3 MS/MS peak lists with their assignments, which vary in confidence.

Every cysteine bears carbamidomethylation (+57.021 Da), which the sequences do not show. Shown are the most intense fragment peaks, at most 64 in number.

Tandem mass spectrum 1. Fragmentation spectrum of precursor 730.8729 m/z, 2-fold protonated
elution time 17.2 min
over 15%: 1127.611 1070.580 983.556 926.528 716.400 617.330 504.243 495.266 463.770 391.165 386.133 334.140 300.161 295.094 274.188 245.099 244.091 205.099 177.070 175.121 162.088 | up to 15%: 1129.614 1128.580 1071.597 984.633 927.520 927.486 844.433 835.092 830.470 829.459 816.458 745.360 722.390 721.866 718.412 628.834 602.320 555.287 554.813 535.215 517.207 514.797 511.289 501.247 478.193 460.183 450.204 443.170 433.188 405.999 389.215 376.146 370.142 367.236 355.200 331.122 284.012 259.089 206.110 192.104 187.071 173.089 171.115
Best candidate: FGEGSGPIVLDDVR 0.99
Share of listed intensity explained: 60%; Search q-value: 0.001; Residues the ladder does not order: F1-G2, P7-I8
Ions assigned:
175.121,y1+
187.071,GE internal
205.099,b2+
274.188,y2+
334.140,b3+
355.200,SGPI internal
367.236,GPIV internal
389.215,y3+
391.165,b4+
450.204,a5+
460.183,b5-H2O+
463.770,y8++
478.193,b5+
504.243,y4+
517.207,b6-H2O+
535.215,b6+
617.330,y5+
628.834,y12++
716.400,y6+
721.866,prec-H2O++
745.360,b8+
844.433,b9+
926.528,y8+
983.556,y9+
1070.580,y10+
1127.611,y11+

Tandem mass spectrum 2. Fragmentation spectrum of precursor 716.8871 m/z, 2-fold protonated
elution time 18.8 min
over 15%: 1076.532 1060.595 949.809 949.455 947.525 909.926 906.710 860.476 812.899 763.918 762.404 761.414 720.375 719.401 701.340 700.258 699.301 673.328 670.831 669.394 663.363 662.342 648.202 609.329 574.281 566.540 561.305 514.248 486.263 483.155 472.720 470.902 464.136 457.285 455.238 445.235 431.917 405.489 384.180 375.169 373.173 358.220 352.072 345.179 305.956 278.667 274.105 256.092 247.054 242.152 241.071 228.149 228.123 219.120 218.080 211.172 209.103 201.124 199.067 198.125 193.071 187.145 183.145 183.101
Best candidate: DTGVISVVTTGLDR 0.99
Share of listed intensity explained: 30%; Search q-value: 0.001; Residues the ladder does not order: D1-G3, T10-R14
Ions assigned:
256.092,b3-H2O+
274.105,b3+
345.179,a4+
373.173,b4+
486.263,b5+
561.305,y5+
662.342,y6+
761.414,y7+
860.476,y8+
947.525,y9+
1060.595,y10+

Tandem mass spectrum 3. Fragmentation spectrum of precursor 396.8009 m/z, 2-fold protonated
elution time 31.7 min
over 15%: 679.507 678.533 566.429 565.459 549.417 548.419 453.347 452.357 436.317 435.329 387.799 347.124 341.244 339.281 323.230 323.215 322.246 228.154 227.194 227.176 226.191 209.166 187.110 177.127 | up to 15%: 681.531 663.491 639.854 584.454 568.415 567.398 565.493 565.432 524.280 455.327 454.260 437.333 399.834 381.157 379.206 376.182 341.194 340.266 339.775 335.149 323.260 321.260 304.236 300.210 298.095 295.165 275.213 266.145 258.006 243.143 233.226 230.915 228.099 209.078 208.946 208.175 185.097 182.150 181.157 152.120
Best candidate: unassigned

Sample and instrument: Proteins were digested with trypsin.